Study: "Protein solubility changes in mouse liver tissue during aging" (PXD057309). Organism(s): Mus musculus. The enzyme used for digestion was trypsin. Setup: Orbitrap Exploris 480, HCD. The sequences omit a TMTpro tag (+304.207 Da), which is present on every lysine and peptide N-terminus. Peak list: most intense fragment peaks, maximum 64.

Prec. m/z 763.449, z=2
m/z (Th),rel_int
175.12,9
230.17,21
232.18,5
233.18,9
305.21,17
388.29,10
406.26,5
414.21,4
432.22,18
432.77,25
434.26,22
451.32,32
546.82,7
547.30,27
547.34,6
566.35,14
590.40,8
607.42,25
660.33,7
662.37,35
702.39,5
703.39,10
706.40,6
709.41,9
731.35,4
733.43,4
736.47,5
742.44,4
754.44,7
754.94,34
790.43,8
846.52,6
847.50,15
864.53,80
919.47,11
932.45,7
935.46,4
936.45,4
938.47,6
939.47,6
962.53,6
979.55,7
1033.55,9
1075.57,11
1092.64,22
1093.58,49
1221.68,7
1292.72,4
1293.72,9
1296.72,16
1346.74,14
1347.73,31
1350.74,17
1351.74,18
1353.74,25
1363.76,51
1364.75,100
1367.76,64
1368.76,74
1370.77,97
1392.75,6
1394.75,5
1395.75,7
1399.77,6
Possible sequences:
1) ELDQERK | 99%
Modified residues: only the fixed ones | Elemental formula: C53[13C]14H114N14[15N]4O21 | Calculated mass: 1524.8757 Da | Share of listed intensity explained: 33% | Cleavages seen: 6 of 6 | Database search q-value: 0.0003 | Order taken from the database: none
Peak identities: 305.21 -> intact tag, 406.26 -> a1, 414.21 -> int QER, 432.77 -> y4(2+), 434.26 -> b1, 451.32 -> y1, 546.82 -> y6(2+), 547.34 -> b2, 590.40 -> y2-17, 607.42 -> y2, 662.37 -> b3, 736.47 -> y3, 754.44 -> p-18(2+), 754.94 -> p-17(2+), 790.43 -> b4, 846.52 -> y4-18, 847.50 -> y4-17, 864.53 -> y4, 919.47 -> b5, 962.53 -> y5-17, 979.55 -> y5, 1075.57 -> b6, 1092.64 -> y6